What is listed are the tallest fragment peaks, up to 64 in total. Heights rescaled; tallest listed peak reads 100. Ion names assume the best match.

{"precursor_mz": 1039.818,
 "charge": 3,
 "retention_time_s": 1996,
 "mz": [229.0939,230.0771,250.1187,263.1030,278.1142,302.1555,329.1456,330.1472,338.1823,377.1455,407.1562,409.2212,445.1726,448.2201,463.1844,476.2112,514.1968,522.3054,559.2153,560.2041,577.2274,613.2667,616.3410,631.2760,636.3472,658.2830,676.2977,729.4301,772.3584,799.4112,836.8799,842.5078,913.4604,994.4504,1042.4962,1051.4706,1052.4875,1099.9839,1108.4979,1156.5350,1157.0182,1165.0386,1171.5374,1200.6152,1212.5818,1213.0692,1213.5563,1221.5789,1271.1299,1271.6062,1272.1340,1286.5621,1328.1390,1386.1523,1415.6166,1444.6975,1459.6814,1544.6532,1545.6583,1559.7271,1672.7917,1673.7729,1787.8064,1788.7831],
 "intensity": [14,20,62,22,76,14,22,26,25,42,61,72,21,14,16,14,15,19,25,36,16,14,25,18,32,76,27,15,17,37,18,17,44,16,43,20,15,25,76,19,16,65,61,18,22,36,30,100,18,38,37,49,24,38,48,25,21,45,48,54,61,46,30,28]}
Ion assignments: 338.1823 is y2; 409.2212 is y3; 522.3054 is y4; 636.3472 is y5; 799.4112 is y6; 913.4604 is y7; 1042.4962 is y8; 1171.5374 is y9; 1286.5621 is y10; 1415.6166 is y11; 1544.6532 is y12; 836.8799 is y13^2; 994.4504 is y16^2; 1051.4706 is y17^2; 1108.4979 is y18^2; 1165.0386 is y19^2; 1221.5789 is y20^2; 1271.1299 is y21^2; 1328.1390 is y22^2; 463.1844 is b4; 577.2274 is b5; 676.2977 is b6; 1099.9839 is y18-17^2; 1156.5350 is y19-17^2; 1212.5818 is y20-18^2; 1213.0692 is y20-17^2; 330.1472 is b3-18; 445.1726 is b4-18; 559.2153 is b5-18; 560.2041 is b5-17; 658.2830 is b6-18; 772.3584 is b7-17; 229.0939 is internal NN; 230.0771 is internal DN; 250.1187 is internal NY-28; 263.1030 is internal FD; 278.1142 is internal NY; 329.1456 is internal DNV; 377.1455 is internal FDN; 407.1562 is internal ENY; 1545.6583 is y12 iso1
Possible peptides:
#1 EAFDNVLINNSLDKEEDEENYNIAYR (0.99)
Mods: none
Formula: C134H201N35O51
Calculated monoisotopic mass: 3116.4211 Da
Matched intensity: 72%
Bond coverage: 19 of 25
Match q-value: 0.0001

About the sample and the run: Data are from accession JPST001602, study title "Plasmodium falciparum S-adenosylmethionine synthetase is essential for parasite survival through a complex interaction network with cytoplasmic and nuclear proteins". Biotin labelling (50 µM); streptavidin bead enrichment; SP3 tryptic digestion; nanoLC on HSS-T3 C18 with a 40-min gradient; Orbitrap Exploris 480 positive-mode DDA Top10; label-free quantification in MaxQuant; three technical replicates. Recorded for this sample: organism: Plasmodium falciparum; strain: NF54; extract: streptavidin pull-down of biotinylated proteins; method: nanoLC-MS/MS Orbitrap Exploris 480 DDA positive mode. The digestion used trypsin. How were the ions fragmented? By HCD.